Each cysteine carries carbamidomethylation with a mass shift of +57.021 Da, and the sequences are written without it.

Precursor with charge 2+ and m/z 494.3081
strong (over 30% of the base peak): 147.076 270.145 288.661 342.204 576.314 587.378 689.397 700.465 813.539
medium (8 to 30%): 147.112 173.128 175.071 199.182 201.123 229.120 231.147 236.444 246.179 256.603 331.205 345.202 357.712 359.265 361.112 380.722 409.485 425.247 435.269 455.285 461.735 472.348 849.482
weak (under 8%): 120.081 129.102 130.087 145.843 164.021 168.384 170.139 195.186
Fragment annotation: 129.102 = y1-H2O; 130.087 = y1-NH3; 147.076 = a2; 147.112 = y1; 173.128 = SL-CO internal; 175.071 = b2; 201.123 = SL internal; 229.120 = ID internal; 246.179 = y2; 270.145 = b3-H2O; 342.204 = LID internal; 359.265 = y3; 455.285 = LIDI internal; 472.348 = y4; 587.378 = y5; 700.465 = y6; 813.539 = y7
Suggested sequence: SSLIDILVK (0.99)
Modified residues: none; Formula: C45H82N10O14; Calculated mass: 986.6012 Da; Precursor error: +0.5 ppm; Cleavages seen: 7 of 8; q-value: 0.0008; Cleavage: one end was not made by the enzyme

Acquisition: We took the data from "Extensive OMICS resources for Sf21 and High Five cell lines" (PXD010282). The study covers Spodoptera frugiperda and Trichoplusia ni. Experimental condition: strain: High Five; material: cells; extract: tryptic peptides, high pH reversed-phase prefractionated; method: MaxQuant Andromeda peak list, HCD FTMS. Protease: trypsin. Where isotope peaks gave a fragment's charge, it was converted to its singly charged m/z.